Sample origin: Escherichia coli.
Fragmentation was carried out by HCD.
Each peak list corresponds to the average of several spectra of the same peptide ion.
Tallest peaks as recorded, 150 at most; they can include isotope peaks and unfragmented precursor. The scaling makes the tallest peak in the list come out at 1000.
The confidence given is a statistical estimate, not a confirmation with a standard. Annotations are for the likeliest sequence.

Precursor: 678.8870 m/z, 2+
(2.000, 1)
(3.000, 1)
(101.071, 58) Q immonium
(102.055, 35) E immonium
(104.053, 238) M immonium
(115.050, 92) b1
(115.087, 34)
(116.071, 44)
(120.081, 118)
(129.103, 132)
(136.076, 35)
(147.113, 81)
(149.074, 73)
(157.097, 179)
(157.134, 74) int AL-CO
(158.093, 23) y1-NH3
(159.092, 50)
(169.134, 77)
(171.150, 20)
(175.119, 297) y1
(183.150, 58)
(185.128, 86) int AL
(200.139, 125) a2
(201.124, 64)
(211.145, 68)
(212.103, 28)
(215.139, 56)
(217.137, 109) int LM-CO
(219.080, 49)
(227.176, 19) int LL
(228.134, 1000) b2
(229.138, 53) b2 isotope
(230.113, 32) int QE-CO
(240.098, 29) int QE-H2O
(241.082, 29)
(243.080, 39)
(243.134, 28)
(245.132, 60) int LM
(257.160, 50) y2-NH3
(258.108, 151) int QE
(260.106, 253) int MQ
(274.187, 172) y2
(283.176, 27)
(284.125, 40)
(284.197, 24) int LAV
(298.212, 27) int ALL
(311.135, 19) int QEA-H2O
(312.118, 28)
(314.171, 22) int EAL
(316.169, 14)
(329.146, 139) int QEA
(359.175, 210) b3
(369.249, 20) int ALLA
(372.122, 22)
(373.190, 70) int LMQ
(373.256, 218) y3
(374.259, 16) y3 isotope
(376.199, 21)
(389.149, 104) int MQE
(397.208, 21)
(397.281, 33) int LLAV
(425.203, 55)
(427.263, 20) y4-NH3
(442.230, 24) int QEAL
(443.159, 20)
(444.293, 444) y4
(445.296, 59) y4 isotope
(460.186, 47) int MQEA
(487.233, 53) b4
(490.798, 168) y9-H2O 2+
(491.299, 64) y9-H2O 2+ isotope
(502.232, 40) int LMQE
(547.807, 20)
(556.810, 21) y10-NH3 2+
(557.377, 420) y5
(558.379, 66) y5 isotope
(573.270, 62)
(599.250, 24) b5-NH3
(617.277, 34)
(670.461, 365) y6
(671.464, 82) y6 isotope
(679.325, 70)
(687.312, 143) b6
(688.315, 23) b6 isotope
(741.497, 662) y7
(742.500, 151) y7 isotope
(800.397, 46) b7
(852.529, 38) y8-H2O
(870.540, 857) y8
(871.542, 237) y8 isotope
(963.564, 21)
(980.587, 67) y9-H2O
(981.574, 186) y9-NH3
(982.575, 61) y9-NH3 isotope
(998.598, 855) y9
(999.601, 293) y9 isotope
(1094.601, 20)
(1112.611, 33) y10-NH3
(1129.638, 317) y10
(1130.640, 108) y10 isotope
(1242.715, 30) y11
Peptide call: (carb)-ALMQEALLAVVR - secure, 99%
Modifications: carbamylation on the N-terminus
Calculated mass: 1355.7595 Da
Share of listed intensity explained: 85%
Cleavages seen: 11 of 11
From protein: Leucine--tRNA ligase (leuS, P07813)
Position in protein: 748-759
Order taken from the database: none